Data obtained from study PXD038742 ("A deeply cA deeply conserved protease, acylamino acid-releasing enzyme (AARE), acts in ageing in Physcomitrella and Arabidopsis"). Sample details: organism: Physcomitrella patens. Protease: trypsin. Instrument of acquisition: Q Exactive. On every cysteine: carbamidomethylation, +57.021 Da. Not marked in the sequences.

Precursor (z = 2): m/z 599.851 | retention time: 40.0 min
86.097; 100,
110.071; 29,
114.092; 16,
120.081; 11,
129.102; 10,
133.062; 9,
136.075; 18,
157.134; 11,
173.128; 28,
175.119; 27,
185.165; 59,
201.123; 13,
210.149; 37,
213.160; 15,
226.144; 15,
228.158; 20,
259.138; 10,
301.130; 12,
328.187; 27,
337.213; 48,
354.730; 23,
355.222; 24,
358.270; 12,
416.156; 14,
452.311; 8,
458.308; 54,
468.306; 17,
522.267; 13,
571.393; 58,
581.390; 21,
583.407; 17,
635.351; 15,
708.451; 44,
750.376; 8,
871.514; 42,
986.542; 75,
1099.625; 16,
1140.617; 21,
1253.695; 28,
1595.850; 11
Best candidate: VIDYHIGLLR
Estimated confidence: firm, 99%
Matched intensity: 59%
Bond coverage: 7 of 9
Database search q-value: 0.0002
Protein: ATP synthase subunit b, chloroplastic (atpF, Q6YXK2)
Observed mass: 1197.687 Da
Order not fixed by the main ion series: G7-L9
Interpreted peaks: 86.097 -> Imm-L/I, 110.071 -> Imm-H, 136.075 -> Imm-Y, 175.119 -> y1, 185.165 -> a2, 213.160 -> b2, 301.130 -> internal YH, 328.187 -> b3, 354.730 -> y6 2+, 416.156 -> internal DYH, 458.308 -> y4, 571.393 -> y5, 708.451 -> y6, 871.514 -> y7, 986.542 -> y8, 1099.625 -> y9